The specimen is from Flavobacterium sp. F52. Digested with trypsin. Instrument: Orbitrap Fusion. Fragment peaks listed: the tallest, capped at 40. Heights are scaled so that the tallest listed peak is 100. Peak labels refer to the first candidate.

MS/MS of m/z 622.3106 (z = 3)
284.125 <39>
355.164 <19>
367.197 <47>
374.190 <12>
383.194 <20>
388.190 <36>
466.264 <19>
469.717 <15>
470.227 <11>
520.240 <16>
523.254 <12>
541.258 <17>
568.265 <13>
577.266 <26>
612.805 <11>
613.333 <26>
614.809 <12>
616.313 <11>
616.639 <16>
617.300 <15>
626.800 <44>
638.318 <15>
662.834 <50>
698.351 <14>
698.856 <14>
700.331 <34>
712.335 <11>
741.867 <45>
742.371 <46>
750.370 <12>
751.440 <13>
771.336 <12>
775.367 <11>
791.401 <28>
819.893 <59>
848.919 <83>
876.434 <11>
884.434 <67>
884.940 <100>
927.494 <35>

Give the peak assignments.
y3 (367.197), y4 (466.264), y5 (613.333), y8 (927.494), y11++ (662.834), y12++ (698.351), y13++ (741.867), y14++ (791.401), y15++ (848.919), y16++ (884.434), b3 (284.125), b4 (383.194), b5 (470.227), b6 (541.258), b7 (638.318), b8 (775.367), b8++ (388.190), b9++ (469.717), b10++ (520.240), b11++ (577.266), b12++ (626.800), b13++ (700.331), b6-H2O (523.254), b11-H2O++ (568.265), parent-H2O+++ (616.313), parent-NH3+++ (616.639), internal-PHYTNV (712.335), y12++ iso1 (698.856), y13++ iso1 (742.371), y16++ iso1 (884.940)

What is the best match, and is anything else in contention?
PADVSAPHYTNVFVYGK (99%)

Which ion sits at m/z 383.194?
At m/z 383.194 the ion is b4, which denotes the first 4 residues (PADV), charge 1+.